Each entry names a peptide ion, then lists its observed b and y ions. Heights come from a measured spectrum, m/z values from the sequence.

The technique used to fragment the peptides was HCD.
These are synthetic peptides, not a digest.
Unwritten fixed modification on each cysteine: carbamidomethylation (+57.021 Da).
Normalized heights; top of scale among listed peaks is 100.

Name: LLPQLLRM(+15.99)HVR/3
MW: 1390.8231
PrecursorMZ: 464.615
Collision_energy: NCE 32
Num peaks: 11
175.119 9 y(1)
227.175 11 b(2)
274.187 1 y(2)
357.695 1 y(5)^2
411.246 1 y(3)
414.237 2 y(6)^2
452.287 1 b(4)
470.779 13 y(7)^2
534.808 19 y(8)^2
583.335 100 y(9)^2
639.877 3 y(10)^2

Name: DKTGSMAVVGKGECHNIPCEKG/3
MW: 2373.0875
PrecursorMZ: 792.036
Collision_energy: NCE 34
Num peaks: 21
173.092 9 b(3)^2
204.134 24 y(2)
244.129 43 b(2)
333.177 12 y(3)
345.177 19 b(3)
402.198 7 b(4)
493.208 13 y(4)
566.295 8 b(12)^2
590.260 100 y(5)
620.271 4 b(6)
691.308 10 b(7)
703.344 12 y(6)
714.822 8 y(12)^2
743.332 12 y(13)^2
790.376 6 b(8)
792.867 8 y(14)^2
836.383 9 b(16)^2
842.401 7 y(15)^2
892.925 6 b(17)^2
1015.466 7 y(19)^2
1065.990 8 y(20)^2

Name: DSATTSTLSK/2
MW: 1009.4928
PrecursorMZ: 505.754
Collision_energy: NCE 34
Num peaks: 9
147.113 100 y(1)
203.066 49 b(2)
234.145 33 y(2)
274.103 9 b(3)
347.229 19 y(3)
535.309 41 y(5)
636.356 84 y(6)
737.404 100 y(7)
808.441 64 y(8)

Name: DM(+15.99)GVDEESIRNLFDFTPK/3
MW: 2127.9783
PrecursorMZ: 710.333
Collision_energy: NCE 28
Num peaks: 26
147.113 1 y(1)
244.166 21 y(2)
263.070 24 b(2)
320.091 13 b(3)
345.213 3 y(3)
419.159 6 b(4)
492.282 9 y(4)
534.186 1 b(5)
569.306 2 y(9)^2
607.309 2 y(5)
625.848 1 y(10)^2
631.770 1 b(11)^2
669.364 6 y(11)^2
733.886 9 y(12)^2
754.377 4 y(6)
761.846 1 b(13)^2
792.272 1 b(7)
798.407 14 y(13)^2
819.359 1 b(14)^2
855.920 57 y(14)^2
867.461 1 y(7)
905.455 14 y(15)^2
933.965 100 y(16)^2
981.504 1 y(8)
1007.483 1 y(17)^2
1375.616 4 b(12)

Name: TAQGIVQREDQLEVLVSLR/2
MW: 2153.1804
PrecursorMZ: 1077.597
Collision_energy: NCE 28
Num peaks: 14
175.119 21 y(1)
288.203 3 y(2)
375.235 12 y(3)
474.303 4 y(4)
587.388 10 y(5)
686.456 23 y(6)
784.407 13 b(14)^2
840.949 4 b(15)^2
854.484 3 b(8)
983.527 5 b(9)
1056.641 100 y(9)
1098.554 65 b(10)
1171.668 5 y(10)
1468.739 10 b(13)

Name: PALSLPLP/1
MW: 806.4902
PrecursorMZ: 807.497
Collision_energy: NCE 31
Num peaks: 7
116.071 23 y(1)
169.097 75 b(2)
282.181 100 b(3)
326.207 43 y(3)
369.213 93 b(4)
482.297 45 b(5)
579.350 55 b(6)